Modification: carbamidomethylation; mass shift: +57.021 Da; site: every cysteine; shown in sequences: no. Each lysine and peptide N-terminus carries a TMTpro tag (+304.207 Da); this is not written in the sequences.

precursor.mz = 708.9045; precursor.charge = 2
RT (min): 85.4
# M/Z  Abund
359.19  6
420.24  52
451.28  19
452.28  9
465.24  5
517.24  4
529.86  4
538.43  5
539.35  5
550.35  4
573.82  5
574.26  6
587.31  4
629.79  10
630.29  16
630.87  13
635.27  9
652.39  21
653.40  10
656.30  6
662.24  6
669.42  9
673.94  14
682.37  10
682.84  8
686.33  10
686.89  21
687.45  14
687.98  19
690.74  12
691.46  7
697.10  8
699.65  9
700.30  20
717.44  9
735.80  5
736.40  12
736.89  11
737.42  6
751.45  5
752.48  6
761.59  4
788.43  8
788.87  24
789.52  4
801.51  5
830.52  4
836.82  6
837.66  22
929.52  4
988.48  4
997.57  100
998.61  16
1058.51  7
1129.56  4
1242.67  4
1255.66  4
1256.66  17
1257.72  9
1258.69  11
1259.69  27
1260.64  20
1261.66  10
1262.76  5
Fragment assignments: 359.19 is y3, 587.31 is y5, 997.57 is y9, 420.24 is b1, 517.24 is b2, 717.44 is b4, 830.52 is b5, 929.52 is b6, 1058.51 is b7, 1129.56 is b8, 1242.67 is b9, 682.37 is y6-H2O, 998.61 is y9 iso1
Likeliest peptide: DPAELVEALR
Match confidence: 99%
Modifications: only the fixed ones
Elemental formula: C56[13C]7H106N14[15N]2O20
Precursor mass error: -0.0 ppm
Intensity explained: 30%
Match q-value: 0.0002
Source protein: UPF0246 protein YaaA (KY5_2356, A0A291Q7G6)
Location: 231-240
Measured neutral mass: 1415.794 Da
Order not shown by the fragments: A3-E4

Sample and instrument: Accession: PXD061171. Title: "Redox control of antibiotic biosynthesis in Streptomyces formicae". Sample species: Streptomyces formicae. Sample conditions: material: whole-cell biomass; medium: SFM agar; time: 5 days growth. Peptides were generated by digestion with trypsin. Instrument and fragmentation method: Orbitrap Eclipse, CID. Expect fragment mass errors of up to 0.5 m/z.